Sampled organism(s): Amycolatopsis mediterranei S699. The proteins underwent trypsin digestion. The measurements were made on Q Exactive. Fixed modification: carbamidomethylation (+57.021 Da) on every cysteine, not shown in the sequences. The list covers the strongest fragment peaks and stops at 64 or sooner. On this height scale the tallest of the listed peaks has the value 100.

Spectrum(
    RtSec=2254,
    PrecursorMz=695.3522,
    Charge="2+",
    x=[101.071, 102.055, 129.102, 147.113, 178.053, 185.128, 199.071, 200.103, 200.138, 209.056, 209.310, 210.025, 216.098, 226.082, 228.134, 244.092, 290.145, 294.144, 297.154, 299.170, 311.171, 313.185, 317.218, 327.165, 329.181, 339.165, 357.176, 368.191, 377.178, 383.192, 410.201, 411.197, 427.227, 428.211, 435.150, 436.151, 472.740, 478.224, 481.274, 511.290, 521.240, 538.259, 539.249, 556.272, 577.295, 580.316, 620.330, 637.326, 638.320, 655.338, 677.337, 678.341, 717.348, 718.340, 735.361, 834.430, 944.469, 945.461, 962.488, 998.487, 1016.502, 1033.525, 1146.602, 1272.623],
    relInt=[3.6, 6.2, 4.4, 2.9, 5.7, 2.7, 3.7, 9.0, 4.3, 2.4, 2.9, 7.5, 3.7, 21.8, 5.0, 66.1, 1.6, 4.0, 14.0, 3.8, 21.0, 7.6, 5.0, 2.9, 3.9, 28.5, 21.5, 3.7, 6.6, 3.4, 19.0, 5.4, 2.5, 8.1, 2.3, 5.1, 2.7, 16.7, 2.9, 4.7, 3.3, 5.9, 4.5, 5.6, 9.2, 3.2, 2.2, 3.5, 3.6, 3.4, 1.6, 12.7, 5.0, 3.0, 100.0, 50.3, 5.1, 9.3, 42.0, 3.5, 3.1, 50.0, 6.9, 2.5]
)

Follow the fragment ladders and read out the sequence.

A precursor at m/z 695.3522 with charge 2+ means a neutral mass of 1388.690 Da.

y series, read from the C-terminus, beginning at water plus a proton (19.018):
y2 290.145: +271.127 = a gap (could be D + R, in either order)
y3 377.178: +87.033 = S
y4 478.224: +101.046 = T
y5 577.295: +99.071 = V
y6 678.341: +101.046 = T
y7 735.361: +57.020 = G
y8 834.430: +99.069 = V
y9 962.488: +128.058 = Q
y10 1033.525: +71.037 = A
y11 1146.602: +113.077 = L/I
Remaining mass between the last y ion and MH+: 243.10 = a gap (could be D + Q, or E + N, or G + W, in either order)

For the b series, read from the N-terminus and start from a proton (1.007):
b2 244.092: +243.085 = a gap (could be D + Q, or E + N, or G + W, in either order)
b3 357.176: +113.084 = L/I
b4 428.211: +71.035 = A
b5 556.272: +128.061 = Q
b6 655.338: +99.066 = V

So far the sequence reads {243.085}LAQVGTVTS{271.127}, with masses in place of the unread parts. L = Leu or Ile.

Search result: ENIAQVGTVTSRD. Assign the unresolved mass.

EN accounts for the 243.085 gap (calc. 243.086).
RD accounts for the 271.127 gap (calc. 271.128).
The peptide's calculated mass is 1388.690 Da.

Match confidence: almost certain, 99%
Explained peaks: [(101.071, "imm(Q)"), (102.055, "a1"), (185.128, "int. IA"), (200.103, "int. AQ"), (200.138, "int. NI-CO"), (216.098, "a2"), (226.082, "b2-H2O"), (228.134, "int. NI"), (244.092, "b2"), (290.145, "y2"), (299.170, "int. NIA"), (313.185, "int. IAQ"), (329.181, "a3"), (339.165, "b3-H2O"), (357.176, "b3"), (377.178, "y3"), (410.201, "b4-H2O"), (427.227, "int. NIAQ"), (428.211, "b4"), (472.740, "y9-H2O^2+"), (478.224, "y4"), (538.259, "b5-H2O"), (539.249, "b5-NH3"), (556.272, "b5"), (577.295, "y5"), (637.326, "b6-H2O"), (655.338, "b6"), (678.341, "y6"), (717.348, "y7-H2O"), (718.340, "y7-NH3"), (735.361, "y7"), (834.430, "y8"), (944.469, "y9-H2O"), (945.461, "y9-NH3"), (962.488, "y9"), (1016.502, "y10-NH3"), (1033.525, "y10"), (1146.602, "y11")]